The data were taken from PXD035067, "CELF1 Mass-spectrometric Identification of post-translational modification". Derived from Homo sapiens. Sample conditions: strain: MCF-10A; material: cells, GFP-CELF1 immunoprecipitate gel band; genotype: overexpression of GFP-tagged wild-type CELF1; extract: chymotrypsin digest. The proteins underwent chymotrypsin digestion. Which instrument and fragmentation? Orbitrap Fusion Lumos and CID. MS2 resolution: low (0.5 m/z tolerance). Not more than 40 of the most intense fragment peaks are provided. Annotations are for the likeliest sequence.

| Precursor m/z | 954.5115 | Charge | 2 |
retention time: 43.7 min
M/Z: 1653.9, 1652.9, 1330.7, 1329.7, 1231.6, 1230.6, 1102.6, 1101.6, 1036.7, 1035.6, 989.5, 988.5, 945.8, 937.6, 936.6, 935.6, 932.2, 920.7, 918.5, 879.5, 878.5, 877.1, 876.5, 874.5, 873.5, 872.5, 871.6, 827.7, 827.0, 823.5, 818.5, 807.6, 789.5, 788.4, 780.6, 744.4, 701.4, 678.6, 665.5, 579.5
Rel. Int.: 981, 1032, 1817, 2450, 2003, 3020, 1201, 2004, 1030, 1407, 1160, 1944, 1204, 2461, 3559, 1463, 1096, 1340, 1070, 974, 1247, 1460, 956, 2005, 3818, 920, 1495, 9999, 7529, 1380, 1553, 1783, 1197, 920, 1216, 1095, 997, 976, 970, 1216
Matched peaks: 701.4 [y(6)]; 873.5 [y(8)]; 988.5 [y(9)]; 1101.6 [y(10)]; 1230.6 [y(11)]; 1329.7 [y(12)]; 665.5 [y(12)++]; 1652.9 [y(15)]; 827.0 [y(15)++]; 876.5 [y(16)++]; 579.5 [b(6)]; 678.6 [b(7)]; 807.6 [b(8)]; 920.7 [b(9)]; 1035.6 [b(10)]; 789.5 [b(8)-H2O]; 945.8 [precursor-H2O++]; 874.5 [y(8) iso1]; 989.5 [y(9) iso1]; 1036.7 [b(10) iso1]; 1102.6 [y(10) iso1]; 1231.6 [y(11) iso1]; 1330.7 [y(12) iso1]; 1653.9 [y(15) iso1]
Best hit: GVVPILVELDGDVNGHKF, probability 99%
Molecular formula: C87H138N22O26
Calculated monoisotopic mass: 1907.0153 Da
Bond coverage: 8 of 17
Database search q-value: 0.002
Protein: Green fluorescent protein (GFP, P42212)
Residues: 10-27
Species: Aequorea victoria
Observed mass: 1907.008 Da
Termini: one end was not made by the enzyme